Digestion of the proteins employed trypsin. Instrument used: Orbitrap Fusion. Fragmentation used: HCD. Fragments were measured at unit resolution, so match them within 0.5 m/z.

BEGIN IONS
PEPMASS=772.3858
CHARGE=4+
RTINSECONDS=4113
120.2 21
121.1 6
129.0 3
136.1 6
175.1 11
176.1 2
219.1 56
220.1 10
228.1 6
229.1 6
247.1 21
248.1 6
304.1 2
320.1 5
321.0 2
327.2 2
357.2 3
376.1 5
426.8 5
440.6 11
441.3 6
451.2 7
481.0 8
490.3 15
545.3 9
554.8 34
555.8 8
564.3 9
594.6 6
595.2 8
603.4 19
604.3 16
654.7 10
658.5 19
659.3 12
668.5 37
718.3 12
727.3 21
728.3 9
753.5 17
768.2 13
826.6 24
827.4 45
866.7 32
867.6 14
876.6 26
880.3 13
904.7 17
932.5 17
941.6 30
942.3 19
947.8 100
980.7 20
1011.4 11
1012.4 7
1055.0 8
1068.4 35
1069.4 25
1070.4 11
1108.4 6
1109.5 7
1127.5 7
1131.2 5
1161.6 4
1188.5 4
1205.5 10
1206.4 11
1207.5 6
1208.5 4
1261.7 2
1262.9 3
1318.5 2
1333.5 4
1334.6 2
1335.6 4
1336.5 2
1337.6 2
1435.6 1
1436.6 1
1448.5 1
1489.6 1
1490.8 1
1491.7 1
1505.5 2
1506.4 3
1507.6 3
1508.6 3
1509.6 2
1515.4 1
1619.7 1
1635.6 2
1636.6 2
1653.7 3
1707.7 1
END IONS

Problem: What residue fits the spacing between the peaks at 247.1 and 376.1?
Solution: Between the peaks lies a gap of 129.0, matching glutamate (E), for which the residue mass is 129.0.

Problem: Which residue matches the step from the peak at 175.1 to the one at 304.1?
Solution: Peak-to-peak difference 129.0; matches glutamate (E), residue mass 129.0.

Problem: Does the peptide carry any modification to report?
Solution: None.

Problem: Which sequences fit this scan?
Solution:
* FVENPRHVEVQVFGDQHGNAVYLFER: 0.99

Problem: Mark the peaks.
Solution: 947.8 [y24+++]; 219.1 [a2]; 668.5 [b11++]; 1068.4 [y9]; 554.8 [b9++]; 866.7 [y22+++]; 941.6 [b16++]; 876.6 [y15++]; 1069.4 [y9 M+1]; 826.6 [y6]; 727.3 [y5]; 247.1 [b2]; 980.7 [y25+++]; 603.4 [y10++]; 932.5 [b16-H2O++]; 753.5 [y13++]; 904.7 [y23+++]; 490.3 [b4 or b8++]; 768.2 [precursor-H2O++++]; 880.3 [b7]; 718.3 [b12++]; 1011.4 [y8]; 175.1 [y1]; 1205.5 [y10]; 728.3 [y5 M+1]; 564.3 [y4]; 1055.0 [y18++]; 1012.4 [y8 M+1]; 451.2 [y3]; 136.1 [Imm-Y]; 1108.4 [b9]; 1131.2 [b20++]; 376.1 [b3]; 1188.5 [y10-NH3]; 1335.6 [b11]; 1333.5 [y11]; 1336.5 [b11 M+1]; 304.1 [y2]; 1505.5 [y13]; 1334.6 [y11 M+1]

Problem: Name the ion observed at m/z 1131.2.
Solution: That peak, m/z 1131.2, is b20++: the first 20 residues (FVENPRHVEVQVFGDQHGNA), charge 2+.

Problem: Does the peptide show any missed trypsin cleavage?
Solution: 1 missed: after R6.